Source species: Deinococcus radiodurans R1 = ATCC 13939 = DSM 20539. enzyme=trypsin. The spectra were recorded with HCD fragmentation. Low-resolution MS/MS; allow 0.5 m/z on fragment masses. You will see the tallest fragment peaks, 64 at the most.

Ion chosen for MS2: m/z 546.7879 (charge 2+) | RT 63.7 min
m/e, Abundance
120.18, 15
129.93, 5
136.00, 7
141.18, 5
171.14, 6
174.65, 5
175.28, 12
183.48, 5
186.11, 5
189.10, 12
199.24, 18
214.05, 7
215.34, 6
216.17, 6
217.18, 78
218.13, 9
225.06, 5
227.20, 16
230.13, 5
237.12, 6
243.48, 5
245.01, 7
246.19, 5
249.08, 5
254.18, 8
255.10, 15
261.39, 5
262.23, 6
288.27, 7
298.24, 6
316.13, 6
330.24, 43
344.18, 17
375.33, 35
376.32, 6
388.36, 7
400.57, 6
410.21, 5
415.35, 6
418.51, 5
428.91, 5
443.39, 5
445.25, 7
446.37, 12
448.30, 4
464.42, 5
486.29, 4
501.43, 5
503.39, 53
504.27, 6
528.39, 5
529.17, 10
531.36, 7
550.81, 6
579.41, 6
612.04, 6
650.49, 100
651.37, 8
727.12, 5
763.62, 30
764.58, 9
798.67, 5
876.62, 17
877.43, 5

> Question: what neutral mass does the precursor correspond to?
1091.561 Da, which is the difference m/z − 1.00728 multiplied by 2.

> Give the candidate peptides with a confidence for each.
SELLFGAAER [very high]

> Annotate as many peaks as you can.
ion	m/z
y6	650.49
b2	217.18
y5	503.39
b3	330.24
y3	375.33
y7	763.62
b2-H2O	199.24
y8	876.62
imm F	120.18
a2	189.10
y4	446.37
y1	175.28
y7 isotope	764.58
y6 isotope	651.37
y3 isotope	376.32
a4	415.35
y5 isotope	504.27
b4	443.39
y8 isotope	877.43